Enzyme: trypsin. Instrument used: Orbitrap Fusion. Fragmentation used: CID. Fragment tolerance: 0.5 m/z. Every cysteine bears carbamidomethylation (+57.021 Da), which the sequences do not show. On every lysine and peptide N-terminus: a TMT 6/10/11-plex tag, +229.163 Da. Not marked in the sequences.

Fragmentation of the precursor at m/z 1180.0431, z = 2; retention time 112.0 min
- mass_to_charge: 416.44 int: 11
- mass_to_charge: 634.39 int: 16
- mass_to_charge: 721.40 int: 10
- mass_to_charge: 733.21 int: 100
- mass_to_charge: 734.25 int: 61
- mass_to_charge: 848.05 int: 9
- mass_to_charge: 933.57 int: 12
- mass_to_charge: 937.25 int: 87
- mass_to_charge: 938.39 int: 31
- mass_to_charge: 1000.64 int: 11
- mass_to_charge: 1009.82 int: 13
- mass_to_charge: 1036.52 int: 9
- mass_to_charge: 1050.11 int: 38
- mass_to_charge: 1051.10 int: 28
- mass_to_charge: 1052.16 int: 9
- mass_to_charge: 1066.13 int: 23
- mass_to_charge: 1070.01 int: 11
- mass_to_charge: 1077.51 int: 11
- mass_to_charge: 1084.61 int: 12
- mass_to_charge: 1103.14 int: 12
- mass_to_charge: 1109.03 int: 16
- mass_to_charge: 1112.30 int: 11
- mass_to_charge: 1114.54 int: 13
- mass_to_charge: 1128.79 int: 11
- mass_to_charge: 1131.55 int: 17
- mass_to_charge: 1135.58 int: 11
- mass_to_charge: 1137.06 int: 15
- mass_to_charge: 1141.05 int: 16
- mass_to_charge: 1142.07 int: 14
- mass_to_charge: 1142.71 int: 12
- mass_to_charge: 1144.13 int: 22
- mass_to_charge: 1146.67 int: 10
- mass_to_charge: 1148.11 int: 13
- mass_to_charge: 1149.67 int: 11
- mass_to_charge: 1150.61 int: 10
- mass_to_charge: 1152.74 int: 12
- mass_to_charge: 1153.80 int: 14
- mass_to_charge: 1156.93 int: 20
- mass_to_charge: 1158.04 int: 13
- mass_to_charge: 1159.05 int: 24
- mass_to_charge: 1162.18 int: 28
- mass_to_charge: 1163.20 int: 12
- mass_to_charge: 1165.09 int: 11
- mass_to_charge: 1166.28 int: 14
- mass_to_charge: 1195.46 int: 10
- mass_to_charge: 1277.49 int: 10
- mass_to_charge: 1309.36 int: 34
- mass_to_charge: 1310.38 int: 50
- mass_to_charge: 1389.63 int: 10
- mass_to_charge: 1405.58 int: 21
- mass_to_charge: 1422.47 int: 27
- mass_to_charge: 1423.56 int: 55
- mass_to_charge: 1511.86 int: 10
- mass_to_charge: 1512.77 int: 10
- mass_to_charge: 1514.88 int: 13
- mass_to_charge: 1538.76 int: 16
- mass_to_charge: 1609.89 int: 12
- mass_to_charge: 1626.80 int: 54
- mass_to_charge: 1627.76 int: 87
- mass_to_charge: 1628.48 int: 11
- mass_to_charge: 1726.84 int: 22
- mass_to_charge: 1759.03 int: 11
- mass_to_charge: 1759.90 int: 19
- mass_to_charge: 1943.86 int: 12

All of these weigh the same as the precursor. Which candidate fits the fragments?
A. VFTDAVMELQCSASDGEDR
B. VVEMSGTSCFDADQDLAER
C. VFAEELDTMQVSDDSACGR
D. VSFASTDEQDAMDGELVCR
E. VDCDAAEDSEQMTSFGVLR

Choice D, VSFASTDEQDAMDGELVCR.

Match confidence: secure
Fragment ions: 733.21 = y6, 848.05 = y7, 1050.11 = y9, 1165.09 = y10, 1422.47 = y12, 1943.86 = y17, 634.39 = b4, 721.40 = b5, 937.25 = b7, 1066.13 = b8, 1309.36 = b10, 1626.80 = b13, 734.25 = y6 isotope, 938.39 = b7 isotope, 1051.10 = y9 isotope